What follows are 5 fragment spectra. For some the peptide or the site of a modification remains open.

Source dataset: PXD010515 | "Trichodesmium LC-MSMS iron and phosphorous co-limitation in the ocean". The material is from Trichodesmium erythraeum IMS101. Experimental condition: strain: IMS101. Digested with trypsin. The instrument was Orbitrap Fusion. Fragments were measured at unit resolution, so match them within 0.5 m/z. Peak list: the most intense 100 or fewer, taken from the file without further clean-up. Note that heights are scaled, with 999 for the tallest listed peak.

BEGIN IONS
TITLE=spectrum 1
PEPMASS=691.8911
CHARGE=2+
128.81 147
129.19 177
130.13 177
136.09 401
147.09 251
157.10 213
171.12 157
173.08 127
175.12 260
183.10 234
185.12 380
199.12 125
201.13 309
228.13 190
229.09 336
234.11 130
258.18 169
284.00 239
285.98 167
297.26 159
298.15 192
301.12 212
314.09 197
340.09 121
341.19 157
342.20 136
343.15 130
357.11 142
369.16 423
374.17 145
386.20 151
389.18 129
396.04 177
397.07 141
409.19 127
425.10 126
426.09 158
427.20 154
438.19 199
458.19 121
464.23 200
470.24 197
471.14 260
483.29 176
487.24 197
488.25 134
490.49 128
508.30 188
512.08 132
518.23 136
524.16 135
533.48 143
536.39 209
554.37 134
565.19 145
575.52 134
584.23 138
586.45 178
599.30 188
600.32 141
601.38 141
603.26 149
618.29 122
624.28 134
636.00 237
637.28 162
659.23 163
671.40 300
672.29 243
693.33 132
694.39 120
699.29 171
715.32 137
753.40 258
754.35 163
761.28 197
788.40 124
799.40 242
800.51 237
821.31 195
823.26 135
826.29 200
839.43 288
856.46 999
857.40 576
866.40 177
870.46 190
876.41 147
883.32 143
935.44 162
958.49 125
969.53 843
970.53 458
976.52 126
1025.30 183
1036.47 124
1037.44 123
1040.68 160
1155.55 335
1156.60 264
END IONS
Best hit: IN[Deamidated]NALGQALLAQR
Match confidence: 0.55
Other possibilities: INN[Deamidated]ALGQALLAQR (0.40)
From protein: Tryptophan synthase beta chain (trpB, Q118P8) | Observed mass: 1381.768 Da
Assigned peaks, assuming the first:
| m/z | ion |
|---|---|
| 157.10 | y1-H2O |
| 175.12 | y1 |
| 201.13 | a2 |
| 229.09 | b2 |
| 343.15 | b3 |
| 374.17 | y3 |
| 386.20 | a4 |
| 470.24 | y4-NH3 |
| 487.24 | y4 |
| 584.23 | b6 |
| 600.32 | y5 |
| 671.40 | y6 |
| 799.40 | y7 |
| 839.43 | y8-NH3 |
| 856.46 | y8 |
| 857.40 | y8 13C |
| 969.53 | y9 |
| 970.53 | y9 13C |
| 1040.68 | y10 |

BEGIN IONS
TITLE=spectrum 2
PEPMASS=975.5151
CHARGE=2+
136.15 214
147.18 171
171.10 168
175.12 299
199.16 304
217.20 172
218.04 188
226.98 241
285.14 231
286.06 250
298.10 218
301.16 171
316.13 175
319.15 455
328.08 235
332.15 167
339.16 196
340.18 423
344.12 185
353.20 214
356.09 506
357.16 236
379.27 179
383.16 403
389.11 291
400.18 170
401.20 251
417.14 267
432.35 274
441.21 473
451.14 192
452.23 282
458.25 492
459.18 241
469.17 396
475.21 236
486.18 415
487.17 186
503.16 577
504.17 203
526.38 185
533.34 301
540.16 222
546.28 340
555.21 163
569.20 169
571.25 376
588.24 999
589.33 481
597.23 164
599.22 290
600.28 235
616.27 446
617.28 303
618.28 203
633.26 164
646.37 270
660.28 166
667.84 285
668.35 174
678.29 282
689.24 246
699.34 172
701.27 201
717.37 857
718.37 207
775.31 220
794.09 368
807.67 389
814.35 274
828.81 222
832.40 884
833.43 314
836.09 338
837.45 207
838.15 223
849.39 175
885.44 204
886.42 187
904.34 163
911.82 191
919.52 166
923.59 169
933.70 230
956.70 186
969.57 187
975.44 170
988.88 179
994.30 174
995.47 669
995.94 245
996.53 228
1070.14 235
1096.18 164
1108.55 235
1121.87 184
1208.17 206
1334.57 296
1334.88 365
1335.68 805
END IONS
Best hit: FPSGNLPEIYN[Deamidated]ALTITAK
Match confidence: 0.98
Elemental formula: C90H140N20O28 | From protein: ATP synthase subunit beta (atpD, Q10Z38) | Observed mass: 1949.016 Da
Assigned peaks:
| m/z | ion |
|---|---|
| 136.15 | imm Y |
| 147.18 | y1 |
| 218.04 | y2 |
| 226.98 | b2-H2O |
| 301.16 | y3-H2O |
| 319.15 | y3 |
| 332.15 | b3 |
| 389.11 | b4 |
| 432.35 | y4 |
| 475.21 | a5 |
| 486.18 | b5-NH3 |
| 503.16 | b5 |
| 504.17 | b5 13C |
| 533.34 | y5 |
| 588.24 | a6 |
| 599.22 | b6-NH3 |
| 616.27 | b6 |
| 646.37 | y6 |
| 667.84 | y12++ |
| 699.34 | y7-H2O |
| 717.37 | y7 |
| 718.37 | y7 13C |
| 814.35 | a8 |
| 832.40 | y8 |
| 833.43 | y8 13C |
| 995.47 | y9 |
| 1108.55 | y10 |
| 1334.57 | y12 |

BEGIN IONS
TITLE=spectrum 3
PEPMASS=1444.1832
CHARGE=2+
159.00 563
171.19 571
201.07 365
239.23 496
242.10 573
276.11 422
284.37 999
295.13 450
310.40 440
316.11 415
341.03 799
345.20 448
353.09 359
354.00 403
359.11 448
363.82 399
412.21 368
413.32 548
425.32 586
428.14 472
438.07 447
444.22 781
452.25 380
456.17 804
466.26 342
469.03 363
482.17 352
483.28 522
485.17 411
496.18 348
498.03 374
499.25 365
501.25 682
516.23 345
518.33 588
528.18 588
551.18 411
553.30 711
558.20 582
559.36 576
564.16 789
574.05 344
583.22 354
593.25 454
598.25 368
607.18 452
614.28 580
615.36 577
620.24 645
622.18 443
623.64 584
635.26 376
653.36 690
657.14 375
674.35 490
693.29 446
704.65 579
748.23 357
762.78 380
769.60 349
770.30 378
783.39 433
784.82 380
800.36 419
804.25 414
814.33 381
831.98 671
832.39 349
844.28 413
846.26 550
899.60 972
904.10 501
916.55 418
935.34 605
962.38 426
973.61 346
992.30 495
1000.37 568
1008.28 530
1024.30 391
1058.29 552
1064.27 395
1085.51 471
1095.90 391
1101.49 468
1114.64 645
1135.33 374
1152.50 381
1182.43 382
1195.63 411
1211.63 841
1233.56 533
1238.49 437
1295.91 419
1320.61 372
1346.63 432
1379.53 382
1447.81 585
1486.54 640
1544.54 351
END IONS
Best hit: LQAMGIGIDTLTDEQLEYMNSWTVGT picked at isotope +1
Match confidence: 0.45
Observed mass: 2886.352 Da (M+1 peak)
Assigned peaks:
| m/z | ion |
|---|---|
| 159.00 | imm W |
| 242.10 | b2 |
| 276.11 | y3 |
| 295.13 | b3-H2O |
| 444.22 | b4 |
| 483.28 | b5-H2O |
| 501.25 | b5 |
| 614.28 | b6 |
| 653.36 | b7-H2O |
| 899.60 | b9 |
| 1000.37 | b10 |
| 1058.29 | y9 |

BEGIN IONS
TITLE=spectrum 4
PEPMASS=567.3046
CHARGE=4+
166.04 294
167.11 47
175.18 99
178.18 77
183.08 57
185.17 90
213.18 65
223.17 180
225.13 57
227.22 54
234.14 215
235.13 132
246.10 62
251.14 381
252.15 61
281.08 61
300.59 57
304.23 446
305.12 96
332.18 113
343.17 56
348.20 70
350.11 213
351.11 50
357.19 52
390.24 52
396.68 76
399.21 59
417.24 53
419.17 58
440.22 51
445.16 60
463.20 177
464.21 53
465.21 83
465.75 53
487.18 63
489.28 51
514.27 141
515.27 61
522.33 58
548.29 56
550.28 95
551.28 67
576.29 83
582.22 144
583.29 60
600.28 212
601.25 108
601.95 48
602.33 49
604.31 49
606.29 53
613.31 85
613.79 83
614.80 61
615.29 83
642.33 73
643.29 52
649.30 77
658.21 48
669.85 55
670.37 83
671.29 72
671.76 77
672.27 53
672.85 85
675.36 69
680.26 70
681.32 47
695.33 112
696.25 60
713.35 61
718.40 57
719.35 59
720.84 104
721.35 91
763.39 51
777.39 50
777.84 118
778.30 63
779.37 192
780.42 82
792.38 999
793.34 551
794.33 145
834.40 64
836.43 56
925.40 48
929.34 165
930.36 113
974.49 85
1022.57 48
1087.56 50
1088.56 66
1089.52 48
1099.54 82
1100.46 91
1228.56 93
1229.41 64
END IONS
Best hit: IHPN[Deamidated]HIIVIEGLHPLYDER
Match confidence: 0.85
Elemental formula: C104H160N28O29 | From protein: phosphoribulokinase (Tery_3654, Q10YF7) | Observed mass: 2265.189 Da
Assigned peaks:
| m/z | ion |
|---|---|
| 175.18 | y1 |
| 223.17 | a2 |
| 251.14 | b2 |
| 304.23 | y2 |
| 348.20 | b3 |
| 357.19 | b6++ |
| 419.17 | y3 |
| 463.20 | b4 |
| 464.21 | b4 13C |
| 465.21 | y7++ |
| 550.28 | y9++ |
| 582.22 | y4 |
| 600.28 | b5 |
| 601.25 | b5 13C |
| 613.31 | b11++ |
| 615.29 | y10++ |
| 672.85 | y17+++ |
| 695.33 | y5 |
| 696.25 | y5 13C |
| 713.35 | b6 |
| 720.84 | y12++ |
| 792.38 | y6 |
| 793.34 | y6 13C |
| 929.34 | y7 |
| 930.36 | y7 13C |
| 1099.54 | y9 |
| 1228.56 | y10 |
| 1229.41 | y10 13C |

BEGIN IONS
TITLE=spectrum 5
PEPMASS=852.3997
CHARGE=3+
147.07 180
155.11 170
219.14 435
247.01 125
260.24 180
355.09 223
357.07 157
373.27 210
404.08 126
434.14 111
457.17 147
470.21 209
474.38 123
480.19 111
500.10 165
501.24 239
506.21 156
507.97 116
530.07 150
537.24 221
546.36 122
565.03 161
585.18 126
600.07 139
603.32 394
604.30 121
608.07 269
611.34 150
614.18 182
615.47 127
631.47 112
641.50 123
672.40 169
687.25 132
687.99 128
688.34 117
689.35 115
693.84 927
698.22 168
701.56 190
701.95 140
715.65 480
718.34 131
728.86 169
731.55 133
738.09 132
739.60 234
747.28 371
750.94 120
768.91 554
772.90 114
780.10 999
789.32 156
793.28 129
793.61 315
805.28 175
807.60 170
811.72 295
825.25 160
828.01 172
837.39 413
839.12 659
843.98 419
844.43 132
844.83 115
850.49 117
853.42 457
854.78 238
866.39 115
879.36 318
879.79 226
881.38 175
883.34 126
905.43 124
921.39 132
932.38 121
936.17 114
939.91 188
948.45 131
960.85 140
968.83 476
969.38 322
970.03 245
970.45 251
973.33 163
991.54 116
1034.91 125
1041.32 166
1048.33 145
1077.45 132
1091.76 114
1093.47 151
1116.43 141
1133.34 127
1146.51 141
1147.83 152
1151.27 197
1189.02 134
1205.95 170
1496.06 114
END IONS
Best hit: M[Oxidation]VQEDPSFRVETDAESN[Deamidated]ETIIK
Match confidence: 0.95
Elemental formula: C107H171N27O43S | From protein: Elongation factor G 2 (fusA2, Q10W80) | Observed mass: 2554.177 Da
Assigned peaks:
| m/z | ion |
|---|---|
| 147.07 | y1 |
| 219.14 | a2 |
| 247.01 | b2 |
| 260.24 | y2 |
| 357.07 | b3-H2O |
| 373.27 | y3 |
| 474.38 | y4 |
| 603.32 | y5 |
| 604.30 | y5 13C |
| 611.34 | y11++ |
| 614.18 | y16+++ |
| 698.22 | b6-H2O |
| 718.34 | y6 or b12++ |
| 805.28 | y7 |
| 811.72 | b14++ |
| 932.38 | b8-H2O |
| 968.83 | y17++ |